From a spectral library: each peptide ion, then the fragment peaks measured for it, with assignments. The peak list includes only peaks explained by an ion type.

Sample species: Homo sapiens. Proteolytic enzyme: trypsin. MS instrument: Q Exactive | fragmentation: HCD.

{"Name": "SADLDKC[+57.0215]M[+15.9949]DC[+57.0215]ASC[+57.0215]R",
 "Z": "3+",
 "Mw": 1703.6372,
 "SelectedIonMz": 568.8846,
 "data": {"274.1037": [55, "b3"], "422.1818": [27, "y3"], "493.2218": [37, "y4"], "602.2197": [26, "y9++"], "653.2467": [41, "y5"], "659.7344": [44, "y10++"], "660.2385": [51, "y10++ 13C"], "716.2758": [34, "y11++"], "716.7766": [35, "y11++ 13C"], "741.7927": [45, "y12-CH4SO++"], "765.2857": [16, "y12-NH3++"], "768.2794": [25, "y6"], "773.7908": [100, "y12++"], "809.3139": [16, "y13++"], "915.3083": [14, "y7"], "1075.3455": [21, "y8"]}}
Chance of being right: 0.99

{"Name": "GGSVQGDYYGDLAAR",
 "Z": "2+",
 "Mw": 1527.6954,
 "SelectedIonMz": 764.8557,
 "data": {"202.0824": [10, "b3"], "246.1565": [6, "y2"], "273.1562": [10, "a4"], "283.1399": [21, "b4-H2O"], "301.1516": [9, "b4"], "317.1934": [8, "y3"], "430.2764": [18, "y4"], "545.3055": [4, "y5"], "602.3252": [29, "y6"], "605.7780": [12, "y11-H2O++"], "928.4567": [39, "y8"], "1100.5015": [100, "y10"], "1211.5359": [20, "y11-NH3"], "1212.5443": [23, "y11-NH3 13C"], "1228.5605": [49, "y11"]}}
Chance of being right: 0.99

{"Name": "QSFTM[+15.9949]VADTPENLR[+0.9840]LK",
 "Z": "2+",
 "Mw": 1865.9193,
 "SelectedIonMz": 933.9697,
 "data": {"216.0986": [14, "b2"], "260.1974": [38, "y2"], "417.2848": [14, "y3"], "447.1869": [14, "b4-NH3"], "594.2242": [30, "b5-NH3"], "692.3093": [15, "b6-H2O"], "693.2836": [14, "b6-NH3"], "764.3280": [14, "b7-NH3"], "870.5058": [67, "y7"], "924.9566": [44, "parent-H2O++"], "971.5432": [42, "y8"], "980.3929": [24, "b9-NH3"], "997.4396": [16, "b9"], "1069.5670": [12, "y9-NH3"], "1086.5640": [58, "y9"], "1140.6002": [30, "y10-NH3"], "1157.6201": [100, "y10"], "1256.6875": [38, "y11"], "1403.6960": [13, "y12"], "1504.7430": [12, "y13"]}}
Chance of being right: 0.85